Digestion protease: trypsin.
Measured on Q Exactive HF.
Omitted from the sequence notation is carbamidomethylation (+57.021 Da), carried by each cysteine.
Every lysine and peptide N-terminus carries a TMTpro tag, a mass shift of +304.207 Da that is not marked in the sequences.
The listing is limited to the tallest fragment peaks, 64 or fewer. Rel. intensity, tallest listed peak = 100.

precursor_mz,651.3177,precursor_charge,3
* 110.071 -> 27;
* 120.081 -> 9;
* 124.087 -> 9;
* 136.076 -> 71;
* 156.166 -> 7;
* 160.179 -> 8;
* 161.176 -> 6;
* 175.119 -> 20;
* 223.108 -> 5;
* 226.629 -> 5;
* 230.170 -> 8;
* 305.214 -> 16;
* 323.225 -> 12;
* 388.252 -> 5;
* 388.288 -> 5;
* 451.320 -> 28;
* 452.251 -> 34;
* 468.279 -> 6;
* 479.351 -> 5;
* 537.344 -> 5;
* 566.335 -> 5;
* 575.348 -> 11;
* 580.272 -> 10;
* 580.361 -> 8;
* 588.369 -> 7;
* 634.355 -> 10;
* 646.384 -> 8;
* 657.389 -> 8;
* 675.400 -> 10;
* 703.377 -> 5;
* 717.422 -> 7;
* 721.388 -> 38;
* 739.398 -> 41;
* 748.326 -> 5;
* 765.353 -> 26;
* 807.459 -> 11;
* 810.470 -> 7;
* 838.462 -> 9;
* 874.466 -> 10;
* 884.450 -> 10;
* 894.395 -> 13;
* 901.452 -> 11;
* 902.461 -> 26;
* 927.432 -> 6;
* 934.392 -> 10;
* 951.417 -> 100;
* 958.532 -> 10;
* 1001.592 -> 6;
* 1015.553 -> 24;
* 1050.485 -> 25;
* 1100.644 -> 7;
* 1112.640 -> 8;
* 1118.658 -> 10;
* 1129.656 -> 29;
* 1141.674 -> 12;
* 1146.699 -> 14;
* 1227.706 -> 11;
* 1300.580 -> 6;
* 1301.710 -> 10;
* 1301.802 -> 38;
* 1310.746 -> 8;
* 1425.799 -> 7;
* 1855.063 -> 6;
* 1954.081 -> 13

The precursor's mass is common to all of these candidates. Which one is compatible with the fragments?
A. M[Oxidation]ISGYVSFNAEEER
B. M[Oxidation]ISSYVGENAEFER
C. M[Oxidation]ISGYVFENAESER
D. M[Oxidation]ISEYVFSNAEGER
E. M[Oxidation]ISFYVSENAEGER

Result: B, M[Oxidation]ISSYVGENAEFER. The counts of b and y ions that match are 4 for A, 10 for B, 3 for C, 3 for D and 3 for E.

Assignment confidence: very strong, 99%
Peak assignments: y1 at 175.119 | y4 at 580.272 | y6 at 765.353 | y7 at 894.395 | y8 at 951.417 | y9 at 1050.485 | y11 at 1300.580 | b1 at 452.251 | b4 at 739.398 | b5 at 902.461 | y6-NH3 at 748.326 | y8-NH3 at 934.392 | b3-CH4SO at 588.369 | b3-H2O at 634.355 | b4-CH4SO at 675.400 | b4-H2O at 721.388 | b5-CH4SO at 838.462 | b5-H2O at 884.450 | a2 at 537.344 | a5 at 874.466 | imm. F at 120.081 | imm. Y at 136.076 | whole tag at 305.214